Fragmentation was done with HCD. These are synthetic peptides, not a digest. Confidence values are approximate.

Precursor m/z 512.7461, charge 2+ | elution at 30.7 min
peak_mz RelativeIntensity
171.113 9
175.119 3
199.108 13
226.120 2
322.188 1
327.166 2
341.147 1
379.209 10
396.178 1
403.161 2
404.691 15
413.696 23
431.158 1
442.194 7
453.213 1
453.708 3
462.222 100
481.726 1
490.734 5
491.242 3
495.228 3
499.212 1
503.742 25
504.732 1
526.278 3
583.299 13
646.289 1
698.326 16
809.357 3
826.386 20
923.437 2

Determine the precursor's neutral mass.
That works out to 1023.478 Da: (m/z − 1.00728) × 2.

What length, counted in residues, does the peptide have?
The peptide has 9 residues.

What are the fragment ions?
175.119 (y1) | 322.188 (y2) | 379.209 (y3) | 526.278 (y4) | 583.299 (y5) | 698.326 (y6) | 826.386 (y7) | 413.696 (y7²⁺) | 923.437 (y8) | 462.222 (y8²⁺) | 199.108 (b2) | 327.166 (b3) | 442.194 (b4) | 499.212 (b5) | 646.289 (b6) | 809.357 (y7-NH3) | 404.691 (y7-H2O²⁺) | 453.213 (y8-H2O²⁺) | 453.708 (y8-NH3²⁺) | 171.113 (a2) | 503.742 (precursor-H2O²⁺) | 226.120 (int PQ) | 341.147 (int PQD)

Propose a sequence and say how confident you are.
TPQDGFGFR (confidence 0.99)

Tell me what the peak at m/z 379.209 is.
At m/z 379.209 the ion is y3, which denotes the last 3 residues (GFR), charge 1+.

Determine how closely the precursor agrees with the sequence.
Theoretical m/z = 512.7460, thus error = +0.2 ppm.

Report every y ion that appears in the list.
y1, y2, y3, y4, y5, y6, y7 and y8.

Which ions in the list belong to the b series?
b2, b3, b4, b5 and b6.